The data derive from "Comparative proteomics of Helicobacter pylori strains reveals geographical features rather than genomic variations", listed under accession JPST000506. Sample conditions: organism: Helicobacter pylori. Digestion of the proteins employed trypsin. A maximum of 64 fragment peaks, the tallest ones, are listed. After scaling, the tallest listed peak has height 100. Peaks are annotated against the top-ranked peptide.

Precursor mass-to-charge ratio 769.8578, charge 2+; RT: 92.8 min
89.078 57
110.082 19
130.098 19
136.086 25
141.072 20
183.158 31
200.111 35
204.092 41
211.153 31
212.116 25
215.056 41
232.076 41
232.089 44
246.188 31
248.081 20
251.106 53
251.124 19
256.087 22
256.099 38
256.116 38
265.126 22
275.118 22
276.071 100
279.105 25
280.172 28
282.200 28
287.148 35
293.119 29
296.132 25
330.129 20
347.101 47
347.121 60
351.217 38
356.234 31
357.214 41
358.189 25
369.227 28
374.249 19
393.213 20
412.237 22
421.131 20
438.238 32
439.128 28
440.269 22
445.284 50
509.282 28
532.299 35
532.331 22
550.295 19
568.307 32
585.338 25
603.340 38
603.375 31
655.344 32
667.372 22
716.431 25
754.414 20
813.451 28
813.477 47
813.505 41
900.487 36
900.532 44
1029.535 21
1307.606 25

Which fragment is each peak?
445.28 (y4), 532.30 (y5), 603.34 (y6), 716.43 (y7), 813.48 (y8), 900.53 (y9), 232.08 (b2), 347.10 (b3), 357.21 (y3-17), 585.34 (y6-18)

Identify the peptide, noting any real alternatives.
AC[Carbamidomethyl]DYESPIASAQVK (prob. 0.99)

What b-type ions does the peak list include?
b2 and b3.

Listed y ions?
y4, y5, y6, y7, y8 and y9.